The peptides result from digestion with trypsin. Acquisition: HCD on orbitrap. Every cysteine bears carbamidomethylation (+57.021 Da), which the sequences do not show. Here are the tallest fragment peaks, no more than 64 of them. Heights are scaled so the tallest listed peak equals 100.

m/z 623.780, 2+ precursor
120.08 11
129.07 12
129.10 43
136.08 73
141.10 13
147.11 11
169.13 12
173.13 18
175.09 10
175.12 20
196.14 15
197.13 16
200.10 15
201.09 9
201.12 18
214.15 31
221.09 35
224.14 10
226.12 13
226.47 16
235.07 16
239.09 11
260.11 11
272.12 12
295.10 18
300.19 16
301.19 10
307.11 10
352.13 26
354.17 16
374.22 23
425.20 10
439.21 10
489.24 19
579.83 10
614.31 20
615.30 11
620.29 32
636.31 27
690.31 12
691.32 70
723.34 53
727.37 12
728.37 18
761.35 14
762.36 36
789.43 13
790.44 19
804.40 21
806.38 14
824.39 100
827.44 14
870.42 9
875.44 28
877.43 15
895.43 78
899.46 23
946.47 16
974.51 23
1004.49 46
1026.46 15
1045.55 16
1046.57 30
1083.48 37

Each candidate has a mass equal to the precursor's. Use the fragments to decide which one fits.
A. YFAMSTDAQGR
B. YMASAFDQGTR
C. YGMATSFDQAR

YGMATSFDQAR, choice C. Match counts for b and y ions: 2 for A, 3 for B and 11 for C.

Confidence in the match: 99%
Annotated peaks: 824.39 (y7) | 895.43 (y8) | 136.08 (imm Y) | 723.34 (y6) | 1083.48 (y10) | 221.09 (b2) | 636.31 (y5) | 352.13 (b3) | 374.22 (y3) | 175.12 (y1) | 489.24 (y4) | 1026.46 (y9) | 806.38 (y7-18) | 260.11 (int(GMA)) | 120.08 (imm F) | 439.21 (y8-18^2)